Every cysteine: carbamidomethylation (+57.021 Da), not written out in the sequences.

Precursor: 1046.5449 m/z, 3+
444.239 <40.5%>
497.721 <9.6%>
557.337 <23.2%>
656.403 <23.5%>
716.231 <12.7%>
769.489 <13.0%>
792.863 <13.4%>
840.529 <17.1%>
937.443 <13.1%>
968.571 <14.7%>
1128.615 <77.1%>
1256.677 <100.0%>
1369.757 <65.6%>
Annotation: 557.34: y5, 656.40: y6, 769.49: y7, 840.53: y8, 1128.62: y10, 1256.68: y11, 1369.76: y12, 937.44: b9
Candidates, best first:
- TATFCSGVLQQLDYALLQCQALVLAPTR (confidence 50%)
- TATFCSGVLQQLDFSLIQCQALVLAPTR (confidence 35%)
Precursor neutral mass: 3136.613 Da

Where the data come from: Species of origin: Arabidopsis thaliana. The digestion used trypsin. Spectra from Q Exactive.